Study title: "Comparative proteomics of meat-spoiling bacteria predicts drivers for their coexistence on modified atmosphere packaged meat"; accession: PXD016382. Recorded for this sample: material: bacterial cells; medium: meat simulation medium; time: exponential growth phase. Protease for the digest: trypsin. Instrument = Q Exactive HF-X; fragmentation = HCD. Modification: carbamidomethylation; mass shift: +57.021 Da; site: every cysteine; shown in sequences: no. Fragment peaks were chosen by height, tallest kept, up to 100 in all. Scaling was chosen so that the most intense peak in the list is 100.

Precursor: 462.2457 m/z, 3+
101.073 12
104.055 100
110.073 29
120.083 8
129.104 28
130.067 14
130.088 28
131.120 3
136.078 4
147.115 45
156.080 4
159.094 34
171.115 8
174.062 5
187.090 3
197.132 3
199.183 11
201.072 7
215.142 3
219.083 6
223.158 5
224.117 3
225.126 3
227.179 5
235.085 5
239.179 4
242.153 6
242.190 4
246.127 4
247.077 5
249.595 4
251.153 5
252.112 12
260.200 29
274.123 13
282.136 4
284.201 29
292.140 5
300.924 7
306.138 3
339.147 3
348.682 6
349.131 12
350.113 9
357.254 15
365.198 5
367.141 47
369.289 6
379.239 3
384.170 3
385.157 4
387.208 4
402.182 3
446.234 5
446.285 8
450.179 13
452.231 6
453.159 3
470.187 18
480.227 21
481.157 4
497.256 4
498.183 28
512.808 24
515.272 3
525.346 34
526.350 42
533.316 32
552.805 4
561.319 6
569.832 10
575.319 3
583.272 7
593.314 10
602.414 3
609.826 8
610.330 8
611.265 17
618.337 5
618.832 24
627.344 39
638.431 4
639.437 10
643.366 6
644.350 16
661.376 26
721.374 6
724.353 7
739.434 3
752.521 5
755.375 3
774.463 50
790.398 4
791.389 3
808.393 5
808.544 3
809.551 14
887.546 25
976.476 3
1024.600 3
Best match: MDNHILQSWLK (99%)
Modified residues: none | Theoretical neutral mass: 1383.6969 Da | Intensity explained: 68% | Bond coverage: 10 of 10 | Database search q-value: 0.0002 | Protein: DnaD domain protein (MX635_11405, A0AAW8RDC5) | Precursor neutral mass: 1383.715 Da
Identified fragments: Q immonium (101.07) | M immonium (104.06) | H immonium (110.07) | y1-H2O (129.10) | y1-NH3 (130.09) | y1 (147.12) | W immonium (159.09) | internal IL-CO (199.18) | a2 (219.08) | internal HI-CO (223.16) | internal NH-CO (224.12) | internal IL (227.18) | internal LQ (242.15) | y2-H2O (242.19) | internal SW-CO (246.13) | b2 (247.08) | b4^2 (249.60) | internal HI (251.15) | internal NH (252.11) | y2 (260.20) | internal SW (274.12) | b5^2 (306.14) | internal NHI (365.20) | internal DNH (367.14) | internal QSW-H2O (384.17) | internal SWL (387.21) | internal QSW (402.18) | y3 (446.29) | a4 (470.19) | internal DNHI (480.23) | b4-NH3 (481.16) | b4 (498.18) | y8^2 (512.81) | internal LQSW (515.27) | y4 (533.32) | y9-NH3^2 (561.32) | y9^2 (569.83) | a5 (583.27) | b5 (611.27) | y10-H2O^2 (618.34) | y10-NH3^2 (618.83) | y10^2 (627.34) | y5-H2O (643.37) | y5-NH3 (644.35) | y5 (661.38) | b6 (724.35) | y6 (774.46) | y7 (887.55) | y8 (1024.60)